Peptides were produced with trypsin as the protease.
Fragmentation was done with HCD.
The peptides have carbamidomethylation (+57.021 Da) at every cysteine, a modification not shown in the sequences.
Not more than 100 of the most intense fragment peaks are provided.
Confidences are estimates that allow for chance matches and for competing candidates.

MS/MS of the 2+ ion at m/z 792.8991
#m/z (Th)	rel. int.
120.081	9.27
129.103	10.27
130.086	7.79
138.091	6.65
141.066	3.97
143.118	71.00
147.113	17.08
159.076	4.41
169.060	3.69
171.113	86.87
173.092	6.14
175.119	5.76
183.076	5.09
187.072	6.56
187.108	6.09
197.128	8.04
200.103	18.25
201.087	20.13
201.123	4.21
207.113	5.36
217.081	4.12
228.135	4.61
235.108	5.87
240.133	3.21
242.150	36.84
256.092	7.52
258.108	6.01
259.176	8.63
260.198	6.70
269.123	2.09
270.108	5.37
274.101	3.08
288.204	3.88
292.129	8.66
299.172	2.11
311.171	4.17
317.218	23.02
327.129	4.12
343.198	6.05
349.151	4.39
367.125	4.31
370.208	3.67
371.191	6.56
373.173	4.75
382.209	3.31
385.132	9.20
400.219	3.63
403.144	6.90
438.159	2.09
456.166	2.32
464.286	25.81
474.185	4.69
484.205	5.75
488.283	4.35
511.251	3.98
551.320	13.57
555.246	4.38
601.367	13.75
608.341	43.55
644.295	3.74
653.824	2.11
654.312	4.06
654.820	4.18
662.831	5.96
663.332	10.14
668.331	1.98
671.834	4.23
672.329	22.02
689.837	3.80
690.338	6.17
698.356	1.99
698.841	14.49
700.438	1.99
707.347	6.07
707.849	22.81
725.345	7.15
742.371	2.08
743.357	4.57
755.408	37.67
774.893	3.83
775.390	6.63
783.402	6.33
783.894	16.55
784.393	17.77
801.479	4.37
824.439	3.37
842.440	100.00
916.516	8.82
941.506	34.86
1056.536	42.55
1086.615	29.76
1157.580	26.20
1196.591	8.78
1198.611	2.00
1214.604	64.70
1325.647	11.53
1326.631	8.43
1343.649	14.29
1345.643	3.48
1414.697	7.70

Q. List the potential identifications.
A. GLAQ(deam)GTDVSFGSFGLK (confident)

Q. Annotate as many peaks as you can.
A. 120.081 imm. F, 129.103 y1-H2O, 130.086 y1-NH3, 141.066 GT-H2O internal, 143.118 a2, 147.113 y1, 159.076 GT internal, 171.113 b2, 173.092 AQ(deam)-CO internal, 187.072 Q(deam)G internal, 187.108 VS internal, 201.087 AQ(deam) internal, 207.113 SF-CO internal, 217.081 TD internal, 235.108 SF internal, 242.150 b3, 256.092 GTD-H2O internal, 258.108 AQ(deam)G internal, 260.198 y2, 274.101 GTD internal, 292.129 SFG internal, 317.218 y3, 343.198 a4, 349.151 GSFG internal, 371.191 b4, 373.173 GTDV internal, 403.144 Q(deam)GTD internal, 464.286 y4, 511.251 b6-H2O, 551.320 y5, 608.341 y6, 672.329 y13²⁺, 698.841 y14-H2O²⁺, 707.849 y14²⁺, 725.345 b8-H2O, 743.357 b8, 755.408 y7, 783.894 p-H2O²⁺, 784.393 p-H2O²⁺ iso1, 842.440 y8, 941.506 y9, 1056.536 y10, 1157.580 y11, 1196.591 y12-H2O, 1214.604 y12, 1325.647 y13-H2O, 1326.631 y13-NH3, 1343.649 y13, 1414.697 y14

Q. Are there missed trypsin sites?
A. No, none.

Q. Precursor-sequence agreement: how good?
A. That is an error of +0.3 ppm, since the calculated m/z is 792.8988.